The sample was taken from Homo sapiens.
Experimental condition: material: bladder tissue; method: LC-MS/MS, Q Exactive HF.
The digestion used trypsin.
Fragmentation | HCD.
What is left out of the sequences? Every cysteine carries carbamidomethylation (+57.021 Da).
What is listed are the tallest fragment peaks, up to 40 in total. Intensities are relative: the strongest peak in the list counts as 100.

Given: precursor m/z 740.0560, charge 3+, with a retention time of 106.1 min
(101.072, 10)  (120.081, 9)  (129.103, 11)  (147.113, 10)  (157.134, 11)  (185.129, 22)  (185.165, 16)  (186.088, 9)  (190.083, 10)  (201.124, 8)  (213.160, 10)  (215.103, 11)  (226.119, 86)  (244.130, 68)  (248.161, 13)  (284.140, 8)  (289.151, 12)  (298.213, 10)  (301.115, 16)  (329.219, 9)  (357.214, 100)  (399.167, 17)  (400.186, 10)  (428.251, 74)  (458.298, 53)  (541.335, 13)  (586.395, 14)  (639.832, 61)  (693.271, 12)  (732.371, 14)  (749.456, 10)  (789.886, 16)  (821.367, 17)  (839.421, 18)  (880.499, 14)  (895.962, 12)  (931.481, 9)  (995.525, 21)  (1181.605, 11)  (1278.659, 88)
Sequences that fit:
1) [+43.0058]-SILALVDGQPWDMYKPLTK (firm)
Modifications: carbamylation on the N-terminus
Calculated monoisotopic mass: 2217.1504 Da
Precursor error: -1.9 ppm
Share of listed intensity explained: 96%
Bond coverage: 15 of 18
Taxon: Homo sapiens
Order taken from the database: S1-I2, G8-Q9, P16-L17
Fragment annotation: 101.07 Imm-Q, 129.10 y(1)-H2O, 147.11 y(1), 157.13 LA-CO internal, 185.13 LA internal, 185.17 LV-CO internal, 186.09 GQ internal, 213.16 LV internal, 215.10 VD internal, 226.12 b(2)-H2O, 244.13 b(2), 248.16 y(2), 284.14 PW internal, 298.21 ILA internal, 301.12 DGQ internal, 329.22 a(3), 357.21 b(3), 399.17 PWD internal, 400.19 VDGQ internal, 428.25 b(4), 458.30 y(4), 541.34 b(5), 586.40 y(5), 639.83 y(10)++, 693.27 PWDMY internal, 732.37 y(12)++, 749.46 y(6), 789.89 y(13)++, 821.37 PWDMYK internal, 839.42 y(14)++, 880.50 y(7), 895.96 y(15)++, 931.48 y(16)++, 995.53 y(8), 1181.61 y(9), 1278.66 y(10)